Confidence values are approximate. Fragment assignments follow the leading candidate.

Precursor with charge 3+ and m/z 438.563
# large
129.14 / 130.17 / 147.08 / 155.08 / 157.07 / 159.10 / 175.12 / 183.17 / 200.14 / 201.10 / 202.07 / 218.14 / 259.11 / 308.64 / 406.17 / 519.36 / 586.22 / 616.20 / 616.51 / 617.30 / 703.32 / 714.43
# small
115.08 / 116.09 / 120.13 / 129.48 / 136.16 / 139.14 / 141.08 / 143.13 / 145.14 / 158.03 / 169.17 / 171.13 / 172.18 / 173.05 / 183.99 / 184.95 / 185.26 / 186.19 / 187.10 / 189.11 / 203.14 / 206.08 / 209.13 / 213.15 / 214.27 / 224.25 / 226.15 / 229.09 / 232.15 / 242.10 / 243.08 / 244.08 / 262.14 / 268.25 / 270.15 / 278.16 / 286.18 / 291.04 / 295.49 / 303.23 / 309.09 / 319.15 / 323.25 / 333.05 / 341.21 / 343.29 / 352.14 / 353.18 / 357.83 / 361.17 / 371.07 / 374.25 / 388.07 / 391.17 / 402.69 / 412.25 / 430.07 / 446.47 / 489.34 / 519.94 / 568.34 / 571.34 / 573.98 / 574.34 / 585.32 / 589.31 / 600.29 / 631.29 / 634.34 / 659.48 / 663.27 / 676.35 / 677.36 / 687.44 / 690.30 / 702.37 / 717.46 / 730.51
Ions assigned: 147.08: y(1) +K, 303.23: y(2) +R, 489.34: y(4) +GE, 714.43: y(6) +PQ, 357.83: y(6)^2, 229.09: b(2) +VE, 343.29: b(3) +N, 430.07: b(4) +S, 129.14: y(1)-H2O, 201.10: a(2)
Rank 1: VENSGIPQGERK
Conf.: secure
Backbone bonds with an ion: 7 of 11 | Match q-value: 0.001 | Protein match: EF-hand domain-containing protein 1 (AB1Y20_007669, A0AB34IVV9) | Residues: 146-157 | Species: Prymnesium parvum | Order not fixed by the main ion series: V1-E2, G5-I6, P7-Q8, G9-E10

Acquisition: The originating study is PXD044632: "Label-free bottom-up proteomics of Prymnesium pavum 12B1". The sample analysed here came from Prymnesium parvum. Protease used: trypsin. Acquisition details: instrument Orbitrap Fusion, fragmentation HCD. Fragment m/z values are accurate only to about 0.5.